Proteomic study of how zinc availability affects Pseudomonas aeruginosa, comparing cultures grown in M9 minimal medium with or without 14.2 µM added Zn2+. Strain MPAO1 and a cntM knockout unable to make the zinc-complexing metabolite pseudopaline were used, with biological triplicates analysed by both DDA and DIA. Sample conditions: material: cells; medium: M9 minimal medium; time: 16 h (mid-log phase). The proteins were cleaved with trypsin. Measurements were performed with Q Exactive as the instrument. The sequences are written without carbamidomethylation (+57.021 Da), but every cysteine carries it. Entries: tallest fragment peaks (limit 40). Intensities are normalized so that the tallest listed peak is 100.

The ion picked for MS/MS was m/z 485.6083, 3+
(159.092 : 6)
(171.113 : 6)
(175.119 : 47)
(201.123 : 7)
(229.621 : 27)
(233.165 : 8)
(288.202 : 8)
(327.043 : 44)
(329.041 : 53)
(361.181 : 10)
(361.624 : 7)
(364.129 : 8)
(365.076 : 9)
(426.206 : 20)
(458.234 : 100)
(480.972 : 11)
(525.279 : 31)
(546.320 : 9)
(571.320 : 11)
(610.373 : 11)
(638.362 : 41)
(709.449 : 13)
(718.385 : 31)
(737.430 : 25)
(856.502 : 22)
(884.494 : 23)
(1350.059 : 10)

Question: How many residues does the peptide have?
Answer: 13 residues long.

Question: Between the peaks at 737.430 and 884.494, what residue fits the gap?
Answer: Spacing 147.064 -> phenylalanine (F), residue mass 147.068.

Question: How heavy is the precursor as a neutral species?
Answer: Using (m/z − 1.00728) × 3, the mass is 1453.803 Da.

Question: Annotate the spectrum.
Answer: y1 175.12 | y3 361.18 | y4 458.23 | y4++ 229.62 | y5 571.32 | y6 718.39 | b4 426.21 | b5 525.28 | b6 638.36 | b7 737.43 | b8 884.49 | a8 856.50

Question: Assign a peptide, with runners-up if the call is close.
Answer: RPGDVLVFLPGER (99%)

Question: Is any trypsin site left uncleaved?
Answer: Missed cleavages: none.

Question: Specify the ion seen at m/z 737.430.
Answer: That peak, m/z 737.430, is b7: the first 7 residues (RPGDVLV), charge 1+.

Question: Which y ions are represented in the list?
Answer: y1, y3, y4, y5 and y6.

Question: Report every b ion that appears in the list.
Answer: b4, b5, b6, b7 and b8.